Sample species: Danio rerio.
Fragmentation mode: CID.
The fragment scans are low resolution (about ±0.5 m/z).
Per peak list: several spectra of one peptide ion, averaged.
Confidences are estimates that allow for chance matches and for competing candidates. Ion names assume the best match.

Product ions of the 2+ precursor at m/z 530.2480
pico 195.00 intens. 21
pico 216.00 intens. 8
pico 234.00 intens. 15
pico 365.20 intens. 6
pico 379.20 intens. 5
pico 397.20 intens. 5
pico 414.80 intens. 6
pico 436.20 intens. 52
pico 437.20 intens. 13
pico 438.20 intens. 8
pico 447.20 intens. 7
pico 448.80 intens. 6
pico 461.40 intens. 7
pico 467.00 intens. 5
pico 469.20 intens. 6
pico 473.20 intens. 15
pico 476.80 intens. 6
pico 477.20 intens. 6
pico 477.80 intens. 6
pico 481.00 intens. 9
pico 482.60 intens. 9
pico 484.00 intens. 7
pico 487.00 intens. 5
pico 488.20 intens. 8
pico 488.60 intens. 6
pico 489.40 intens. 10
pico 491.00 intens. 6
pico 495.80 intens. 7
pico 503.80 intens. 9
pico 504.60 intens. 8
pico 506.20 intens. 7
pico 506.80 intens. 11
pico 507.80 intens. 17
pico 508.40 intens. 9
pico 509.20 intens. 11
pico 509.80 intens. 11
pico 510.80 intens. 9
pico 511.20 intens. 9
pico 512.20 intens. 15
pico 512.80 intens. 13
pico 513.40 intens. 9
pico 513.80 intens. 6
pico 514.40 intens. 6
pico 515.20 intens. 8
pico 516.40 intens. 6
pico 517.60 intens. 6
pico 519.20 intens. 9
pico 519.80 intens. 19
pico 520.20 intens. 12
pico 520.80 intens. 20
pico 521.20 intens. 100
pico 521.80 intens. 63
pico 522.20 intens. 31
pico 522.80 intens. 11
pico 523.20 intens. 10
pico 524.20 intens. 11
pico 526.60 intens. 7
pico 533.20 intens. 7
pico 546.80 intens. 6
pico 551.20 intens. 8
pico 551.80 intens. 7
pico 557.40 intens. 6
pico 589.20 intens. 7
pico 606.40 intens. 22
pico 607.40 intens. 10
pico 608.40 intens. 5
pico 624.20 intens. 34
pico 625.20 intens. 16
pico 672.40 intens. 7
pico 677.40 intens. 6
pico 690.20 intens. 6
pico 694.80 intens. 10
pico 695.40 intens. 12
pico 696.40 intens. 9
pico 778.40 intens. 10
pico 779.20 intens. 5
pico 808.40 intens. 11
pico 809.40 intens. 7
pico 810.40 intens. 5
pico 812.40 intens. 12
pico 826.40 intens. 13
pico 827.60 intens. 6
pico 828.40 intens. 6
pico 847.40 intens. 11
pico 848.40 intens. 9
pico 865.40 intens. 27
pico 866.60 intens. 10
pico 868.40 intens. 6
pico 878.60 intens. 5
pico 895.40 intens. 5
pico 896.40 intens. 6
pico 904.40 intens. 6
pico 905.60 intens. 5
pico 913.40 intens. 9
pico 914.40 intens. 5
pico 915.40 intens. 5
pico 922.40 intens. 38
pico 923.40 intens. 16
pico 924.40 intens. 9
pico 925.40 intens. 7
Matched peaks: 234.00 y2, 365.20 y3, 436.20 y4, 551.20 y5, 778.40 y7, 865.40 y8, 922.40 y9, 195.00 b2, 509.20 b5, 624.20 b6, 695.40 b7, 826.40 b8, 913.40 b9, 533.20 y5-H2O, 847.40 y8-H2O, 904.40 y9-H2O, 379.20 b4-NH3, 677.40 b7-H2O, 808.40 b8-H2O, 895.40 b9-H2O, 896.40 b9-NH3, 521.20 prec-H2O++, 437.20 y4 13C, 625.20 b6 13C, 827.60 b8 13C, 866.60 y8 13C, 914.40 b9 13C, 923.40 y9 13C
Best hit: HGSNIDAMSK
Assignment confidence: firm, 99%
PTMs: none
Elemental formula: C42H70N14O16S
Matched intensity: 41%
Residues the ladder does not order: N4-I5